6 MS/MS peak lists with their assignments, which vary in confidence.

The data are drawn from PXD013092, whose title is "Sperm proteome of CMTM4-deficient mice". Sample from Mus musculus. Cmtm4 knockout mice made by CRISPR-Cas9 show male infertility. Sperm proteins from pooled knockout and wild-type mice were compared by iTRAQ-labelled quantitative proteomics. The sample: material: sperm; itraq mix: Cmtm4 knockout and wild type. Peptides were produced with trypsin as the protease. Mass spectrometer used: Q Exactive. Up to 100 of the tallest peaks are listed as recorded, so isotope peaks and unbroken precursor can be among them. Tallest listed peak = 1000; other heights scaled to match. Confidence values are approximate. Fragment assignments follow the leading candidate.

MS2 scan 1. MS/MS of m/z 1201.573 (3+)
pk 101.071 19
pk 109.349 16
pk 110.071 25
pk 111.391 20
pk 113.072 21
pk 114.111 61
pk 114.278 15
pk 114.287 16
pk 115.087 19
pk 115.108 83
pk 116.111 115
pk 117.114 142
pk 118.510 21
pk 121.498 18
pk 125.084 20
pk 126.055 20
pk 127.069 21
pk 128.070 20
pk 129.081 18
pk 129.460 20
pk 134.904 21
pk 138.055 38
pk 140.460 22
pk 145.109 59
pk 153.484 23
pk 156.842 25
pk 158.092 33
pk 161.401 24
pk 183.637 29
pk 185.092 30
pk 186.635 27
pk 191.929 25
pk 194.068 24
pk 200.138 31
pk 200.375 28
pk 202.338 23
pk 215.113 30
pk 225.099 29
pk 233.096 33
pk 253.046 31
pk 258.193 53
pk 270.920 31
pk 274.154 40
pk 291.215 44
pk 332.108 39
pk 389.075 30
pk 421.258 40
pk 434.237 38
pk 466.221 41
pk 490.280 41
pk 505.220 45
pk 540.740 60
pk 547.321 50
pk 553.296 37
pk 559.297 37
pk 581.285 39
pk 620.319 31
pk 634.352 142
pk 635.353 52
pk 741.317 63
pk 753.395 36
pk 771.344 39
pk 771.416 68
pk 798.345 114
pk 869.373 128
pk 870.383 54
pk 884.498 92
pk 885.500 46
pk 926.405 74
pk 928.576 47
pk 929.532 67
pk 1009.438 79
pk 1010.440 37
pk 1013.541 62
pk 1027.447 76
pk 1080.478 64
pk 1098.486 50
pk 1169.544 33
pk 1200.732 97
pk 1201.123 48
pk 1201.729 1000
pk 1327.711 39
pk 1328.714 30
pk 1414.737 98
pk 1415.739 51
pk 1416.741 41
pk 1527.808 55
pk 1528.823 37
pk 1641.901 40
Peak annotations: nothing assigned
Possible sequences: no peptide assigned

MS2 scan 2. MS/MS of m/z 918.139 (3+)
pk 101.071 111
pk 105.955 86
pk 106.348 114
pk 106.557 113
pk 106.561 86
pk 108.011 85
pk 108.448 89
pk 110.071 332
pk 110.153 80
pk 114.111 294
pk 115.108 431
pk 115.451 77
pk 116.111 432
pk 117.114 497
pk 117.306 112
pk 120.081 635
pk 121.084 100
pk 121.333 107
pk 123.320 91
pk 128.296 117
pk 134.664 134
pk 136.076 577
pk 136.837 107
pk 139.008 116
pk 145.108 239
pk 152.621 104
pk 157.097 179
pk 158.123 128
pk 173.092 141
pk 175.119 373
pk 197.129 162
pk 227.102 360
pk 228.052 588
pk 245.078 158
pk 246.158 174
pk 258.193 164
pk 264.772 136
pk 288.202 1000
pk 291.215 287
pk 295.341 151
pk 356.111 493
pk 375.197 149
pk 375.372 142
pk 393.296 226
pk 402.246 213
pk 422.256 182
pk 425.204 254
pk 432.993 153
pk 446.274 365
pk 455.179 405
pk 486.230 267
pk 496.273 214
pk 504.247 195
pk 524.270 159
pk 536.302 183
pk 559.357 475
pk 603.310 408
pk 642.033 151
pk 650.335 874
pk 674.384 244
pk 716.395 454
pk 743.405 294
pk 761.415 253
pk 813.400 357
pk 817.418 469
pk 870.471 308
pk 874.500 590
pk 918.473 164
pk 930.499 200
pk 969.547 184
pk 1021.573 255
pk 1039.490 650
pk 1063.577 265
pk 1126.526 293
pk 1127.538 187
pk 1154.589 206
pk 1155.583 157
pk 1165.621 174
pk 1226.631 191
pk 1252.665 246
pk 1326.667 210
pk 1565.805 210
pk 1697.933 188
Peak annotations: nothing assigned
Possible sequences: none found

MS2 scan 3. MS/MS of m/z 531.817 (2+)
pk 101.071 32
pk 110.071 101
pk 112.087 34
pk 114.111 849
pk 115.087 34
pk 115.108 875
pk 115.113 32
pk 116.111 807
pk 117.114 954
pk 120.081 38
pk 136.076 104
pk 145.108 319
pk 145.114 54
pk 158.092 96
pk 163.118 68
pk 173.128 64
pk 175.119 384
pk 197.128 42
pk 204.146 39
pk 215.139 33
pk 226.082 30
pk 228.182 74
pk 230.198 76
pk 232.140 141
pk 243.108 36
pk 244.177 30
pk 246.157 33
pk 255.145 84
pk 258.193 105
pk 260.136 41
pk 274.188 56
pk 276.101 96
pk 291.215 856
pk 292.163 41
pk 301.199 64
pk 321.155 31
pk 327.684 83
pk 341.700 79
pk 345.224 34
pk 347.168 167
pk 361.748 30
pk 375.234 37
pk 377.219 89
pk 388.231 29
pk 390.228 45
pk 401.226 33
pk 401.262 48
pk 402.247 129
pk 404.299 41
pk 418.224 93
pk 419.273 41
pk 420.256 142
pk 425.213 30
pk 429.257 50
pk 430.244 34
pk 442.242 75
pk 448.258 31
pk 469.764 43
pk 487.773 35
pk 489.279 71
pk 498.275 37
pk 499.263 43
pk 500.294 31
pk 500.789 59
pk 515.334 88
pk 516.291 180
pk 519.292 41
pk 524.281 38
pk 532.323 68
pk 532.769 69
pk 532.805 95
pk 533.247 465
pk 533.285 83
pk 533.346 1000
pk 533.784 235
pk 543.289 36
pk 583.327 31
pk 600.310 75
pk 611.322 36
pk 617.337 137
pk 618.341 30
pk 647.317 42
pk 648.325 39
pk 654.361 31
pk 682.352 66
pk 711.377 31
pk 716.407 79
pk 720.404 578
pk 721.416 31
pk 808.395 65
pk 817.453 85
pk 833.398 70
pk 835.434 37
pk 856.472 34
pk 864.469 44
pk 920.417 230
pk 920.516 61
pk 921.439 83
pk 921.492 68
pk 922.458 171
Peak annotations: nothing assigned
Possible sequences: unknown

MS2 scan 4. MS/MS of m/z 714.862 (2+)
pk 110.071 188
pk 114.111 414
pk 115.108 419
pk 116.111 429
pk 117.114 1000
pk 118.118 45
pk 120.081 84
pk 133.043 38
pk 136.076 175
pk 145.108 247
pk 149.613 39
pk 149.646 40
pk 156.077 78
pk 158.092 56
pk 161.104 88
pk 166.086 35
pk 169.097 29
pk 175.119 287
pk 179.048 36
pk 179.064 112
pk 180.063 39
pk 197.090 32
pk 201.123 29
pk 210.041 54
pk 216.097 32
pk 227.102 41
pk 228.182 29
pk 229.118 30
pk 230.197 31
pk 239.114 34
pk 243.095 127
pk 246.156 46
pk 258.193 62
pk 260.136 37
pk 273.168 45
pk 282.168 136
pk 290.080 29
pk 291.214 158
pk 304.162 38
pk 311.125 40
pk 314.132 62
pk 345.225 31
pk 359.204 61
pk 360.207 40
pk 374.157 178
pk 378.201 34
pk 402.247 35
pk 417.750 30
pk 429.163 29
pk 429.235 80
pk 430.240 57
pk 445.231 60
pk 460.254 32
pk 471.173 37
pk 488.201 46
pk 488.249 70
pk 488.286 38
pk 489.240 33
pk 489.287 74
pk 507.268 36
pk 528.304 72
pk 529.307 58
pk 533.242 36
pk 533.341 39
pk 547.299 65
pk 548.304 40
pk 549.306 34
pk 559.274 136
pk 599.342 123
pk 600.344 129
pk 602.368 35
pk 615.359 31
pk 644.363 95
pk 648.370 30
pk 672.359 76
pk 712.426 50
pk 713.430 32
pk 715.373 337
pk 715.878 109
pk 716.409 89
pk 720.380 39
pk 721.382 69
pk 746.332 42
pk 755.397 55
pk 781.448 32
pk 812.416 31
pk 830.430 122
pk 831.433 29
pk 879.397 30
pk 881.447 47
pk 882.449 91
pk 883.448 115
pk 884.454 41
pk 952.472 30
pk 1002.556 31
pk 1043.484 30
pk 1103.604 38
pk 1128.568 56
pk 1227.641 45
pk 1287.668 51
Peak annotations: nothing assigned
Possible sequences: unassigned

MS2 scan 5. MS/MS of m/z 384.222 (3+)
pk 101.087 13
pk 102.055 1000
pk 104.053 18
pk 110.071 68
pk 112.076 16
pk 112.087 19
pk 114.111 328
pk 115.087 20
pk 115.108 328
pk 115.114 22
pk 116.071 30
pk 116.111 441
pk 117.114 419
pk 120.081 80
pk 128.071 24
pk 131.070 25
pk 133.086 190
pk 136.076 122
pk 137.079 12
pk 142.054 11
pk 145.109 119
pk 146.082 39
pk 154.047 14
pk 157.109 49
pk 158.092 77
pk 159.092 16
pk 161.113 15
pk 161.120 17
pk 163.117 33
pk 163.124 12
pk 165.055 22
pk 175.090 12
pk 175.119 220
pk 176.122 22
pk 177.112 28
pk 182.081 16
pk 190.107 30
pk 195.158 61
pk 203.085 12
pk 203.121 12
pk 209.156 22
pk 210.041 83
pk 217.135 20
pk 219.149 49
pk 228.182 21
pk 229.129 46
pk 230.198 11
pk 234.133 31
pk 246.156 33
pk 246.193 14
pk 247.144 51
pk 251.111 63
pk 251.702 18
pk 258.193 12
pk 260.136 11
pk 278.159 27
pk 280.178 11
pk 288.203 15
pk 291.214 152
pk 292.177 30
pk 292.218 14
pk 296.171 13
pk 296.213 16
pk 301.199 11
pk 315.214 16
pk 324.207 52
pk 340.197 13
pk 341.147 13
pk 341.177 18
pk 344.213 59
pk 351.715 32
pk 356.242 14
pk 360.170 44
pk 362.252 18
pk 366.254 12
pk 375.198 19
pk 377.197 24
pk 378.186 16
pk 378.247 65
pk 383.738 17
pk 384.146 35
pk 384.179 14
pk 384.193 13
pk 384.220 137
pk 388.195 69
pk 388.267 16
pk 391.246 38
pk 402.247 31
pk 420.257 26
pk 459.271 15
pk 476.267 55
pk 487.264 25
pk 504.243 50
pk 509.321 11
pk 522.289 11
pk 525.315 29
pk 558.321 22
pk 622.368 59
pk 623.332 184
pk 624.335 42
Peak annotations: nothing assigned
Possible sequences: no confident match

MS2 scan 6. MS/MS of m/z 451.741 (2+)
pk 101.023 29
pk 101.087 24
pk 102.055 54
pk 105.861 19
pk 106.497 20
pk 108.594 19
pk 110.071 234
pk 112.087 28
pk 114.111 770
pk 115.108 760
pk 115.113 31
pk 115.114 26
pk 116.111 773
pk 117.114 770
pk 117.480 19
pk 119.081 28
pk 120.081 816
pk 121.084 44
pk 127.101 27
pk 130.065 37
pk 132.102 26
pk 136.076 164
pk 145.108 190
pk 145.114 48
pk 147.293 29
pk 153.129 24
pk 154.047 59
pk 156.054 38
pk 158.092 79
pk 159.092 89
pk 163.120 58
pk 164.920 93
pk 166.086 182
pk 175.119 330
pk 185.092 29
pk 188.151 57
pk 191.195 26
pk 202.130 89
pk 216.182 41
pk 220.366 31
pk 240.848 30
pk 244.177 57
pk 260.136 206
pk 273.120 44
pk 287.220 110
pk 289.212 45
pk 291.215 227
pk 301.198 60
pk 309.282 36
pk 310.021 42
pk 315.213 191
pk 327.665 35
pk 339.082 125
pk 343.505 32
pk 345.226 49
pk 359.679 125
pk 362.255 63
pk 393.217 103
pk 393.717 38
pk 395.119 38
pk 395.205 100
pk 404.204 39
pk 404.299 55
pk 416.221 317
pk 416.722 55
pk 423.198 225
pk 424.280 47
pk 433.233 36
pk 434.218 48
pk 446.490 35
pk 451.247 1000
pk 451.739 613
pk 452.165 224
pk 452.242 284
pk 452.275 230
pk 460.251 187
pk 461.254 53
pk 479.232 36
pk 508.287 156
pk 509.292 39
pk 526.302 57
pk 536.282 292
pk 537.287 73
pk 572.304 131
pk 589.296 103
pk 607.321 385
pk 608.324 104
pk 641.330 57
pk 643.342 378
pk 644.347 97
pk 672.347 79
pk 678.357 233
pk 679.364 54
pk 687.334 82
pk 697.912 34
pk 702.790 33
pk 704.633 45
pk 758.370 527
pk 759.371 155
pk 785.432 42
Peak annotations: nothing assigned
Possible sequences: no reliable match